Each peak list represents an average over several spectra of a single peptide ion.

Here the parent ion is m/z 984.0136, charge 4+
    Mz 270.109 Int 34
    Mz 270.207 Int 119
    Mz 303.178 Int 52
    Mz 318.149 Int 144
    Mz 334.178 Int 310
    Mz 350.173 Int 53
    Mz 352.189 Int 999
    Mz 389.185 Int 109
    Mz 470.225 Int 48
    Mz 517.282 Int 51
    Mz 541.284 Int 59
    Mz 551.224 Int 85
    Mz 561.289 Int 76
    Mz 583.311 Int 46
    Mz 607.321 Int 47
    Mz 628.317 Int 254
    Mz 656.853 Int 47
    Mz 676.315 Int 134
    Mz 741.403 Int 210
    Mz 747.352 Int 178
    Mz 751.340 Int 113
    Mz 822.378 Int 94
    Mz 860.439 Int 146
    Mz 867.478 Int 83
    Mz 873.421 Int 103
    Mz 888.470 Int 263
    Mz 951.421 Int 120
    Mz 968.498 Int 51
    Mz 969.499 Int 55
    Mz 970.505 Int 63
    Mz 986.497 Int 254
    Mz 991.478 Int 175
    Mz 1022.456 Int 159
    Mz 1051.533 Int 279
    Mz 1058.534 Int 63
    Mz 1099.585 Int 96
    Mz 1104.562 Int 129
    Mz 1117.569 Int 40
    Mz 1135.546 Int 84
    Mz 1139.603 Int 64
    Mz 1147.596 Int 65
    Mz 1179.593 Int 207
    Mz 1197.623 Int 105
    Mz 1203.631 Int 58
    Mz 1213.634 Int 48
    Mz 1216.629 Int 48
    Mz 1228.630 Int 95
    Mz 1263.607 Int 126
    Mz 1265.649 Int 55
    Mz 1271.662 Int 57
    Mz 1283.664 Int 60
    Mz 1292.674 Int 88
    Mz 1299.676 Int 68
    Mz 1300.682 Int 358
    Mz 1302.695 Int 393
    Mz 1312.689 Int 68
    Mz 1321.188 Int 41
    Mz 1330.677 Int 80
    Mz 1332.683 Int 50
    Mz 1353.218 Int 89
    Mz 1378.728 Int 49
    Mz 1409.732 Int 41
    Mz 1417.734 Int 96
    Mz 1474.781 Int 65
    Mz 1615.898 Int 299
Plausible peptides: {"GLM(+15.99)AKPDGSIIETPITANFREGLNVLQYFISTHGAR": 0.99}
Molecular formula: C175H278N48O53S
Explained intensity: 42%
Assigned peaks: internal PDG 270.109, y3 303.178, b3 318.149, b4 389.185, internal PDGSI 470.225, b5 517.282, y5 541.284, internal PDGSII 583.311, y6 628.317, y7 741.403, b9 873.421, y8 888.470, b10-18 968.498, b10-18 M+1 969.499, b10-18 M+2 970.505, b10 986.497, y9 1051.533, b11 1099.585, y31^3 1139.603, y10 1179.593, y21^2 1197.623, b12 1228.630, b24^2 1271.662, y11 1292.674, y23^2 1302.695, b25^2 1321.188, y24^2 1353.218, y25^2 1417.734

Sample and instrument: Sample origin: Escherichia coli. How were the ions fragmented? By HCD.